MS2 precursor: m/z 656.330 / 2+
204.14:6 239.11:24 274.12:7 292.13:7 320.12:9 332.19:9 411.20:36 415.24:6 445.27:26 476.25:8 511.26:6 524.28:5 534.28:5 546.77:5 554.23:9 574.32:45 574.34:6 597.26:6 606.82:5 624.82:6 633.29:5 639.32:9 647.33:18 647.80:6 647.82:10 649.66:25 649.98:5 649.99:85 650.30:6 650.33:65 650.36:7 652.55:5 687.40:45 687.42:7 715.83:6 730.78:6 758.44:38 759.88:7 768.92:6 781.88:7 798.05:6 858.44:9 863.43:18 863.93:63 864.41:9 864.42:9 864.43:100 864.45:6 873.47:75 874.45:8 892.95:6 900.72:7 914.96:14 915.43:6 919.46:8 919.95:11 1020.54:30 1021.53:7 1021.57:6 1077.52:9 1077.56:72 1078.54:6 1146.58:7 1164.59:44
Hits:
1. FSGFDALELQGK (prob. 0.99)
Monoisotopic mass: 1310.6507 Da
Matched intensity: 39%
Bond coverage: 10 of 11
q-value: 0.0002
Protein's organism: Candidatus Lokiarchaeum
Residues the ladder does not order: G11-K12
Fragment assignments: 204.14 = y2, 332.19 = y3, 445.27 = y4, 574.32 = y5, 687.40 = y6, 758.44 = y7, 873.47 = y8, 1020.54 = y9, 1077.56 = y10, 1164.59 = y11, 292.13 = b3, 554.23 = b5, 1146.58 = y11-H2O, 274.12 = b3-H2O, 647.33 = precursor-H2O^2, 647.82 = precursor-NH3^2

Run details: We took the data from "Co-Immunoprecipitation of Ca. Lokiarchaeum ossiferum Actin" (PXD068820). Sample: Candidatus Lokiarchaeum ossiferum. Conditions of this sample: material: formaldehyde-crosslinked cell lysate; treatment: IgG beads (control); extract: immunoprecipitation, on-bead digest. enzyme=trypsin. Instrument for these spectra: timsTOF HT.